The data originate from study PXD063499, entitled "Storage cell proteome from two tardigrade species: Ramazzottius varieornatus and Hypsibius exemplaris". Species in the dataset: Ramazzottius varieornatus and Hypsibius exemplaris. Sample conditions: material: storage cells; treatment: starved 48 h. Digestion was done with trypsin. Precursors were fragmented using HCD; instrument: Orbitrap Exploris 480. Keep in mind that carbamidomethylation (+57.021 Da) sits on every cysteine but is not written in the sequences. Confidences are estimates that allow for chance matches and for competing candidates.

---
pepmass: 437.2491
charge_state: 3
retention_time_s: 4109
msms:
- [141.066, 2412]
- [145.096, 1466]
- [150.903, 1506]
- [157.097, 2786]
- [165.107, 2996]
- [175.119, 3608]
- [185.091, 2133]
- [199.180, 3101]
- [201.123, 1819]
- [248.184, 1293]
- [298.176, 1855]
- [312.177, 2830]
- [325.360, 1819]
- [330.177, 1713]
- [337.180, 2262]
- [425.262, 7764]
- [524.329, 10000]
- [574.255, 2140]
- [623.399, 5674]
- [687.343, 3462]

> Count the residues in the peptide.
Peptide length = 11 residues.

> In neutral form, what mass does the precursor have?
Subtract 1.00728 from the m/z and multiply the result by 3: 1308.725 Da.

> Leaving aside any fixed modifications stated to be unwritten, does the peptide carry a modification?
Yes. To report: oxidation on M4.

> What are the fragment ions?
y1 +R (175.119) | y2 +H (312.177) | y3 +I (425.262) | y4 +V (524.329) | y5 +V (623.399) | b2 +SP (185.091) | b3 +L (298.176) | b5 +M(+15.99)E (574.255) | b6 +I (687.343) | a2 (157.097)

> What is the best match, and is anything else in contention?
SPLM(+15.99)EIVVIHR (prob. 99%)

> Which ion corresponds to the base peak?
The ion observed at m/z 524.329 is y4. It represents the last 4 residues (VIHR), charge 1+.

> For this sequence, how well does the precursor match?
The calculated m/z equals 437.2481; accordingly, the error equals +2.3 ppm.

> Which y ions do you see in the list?
y1, y2, y3, y4 and y5.

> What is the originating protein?
Isoleucine--tRNA ligase, cytoplasmic (RvY_05568-1, A0A1D1UVF3, Ramazzottius varieornatus), residues 847 to 857.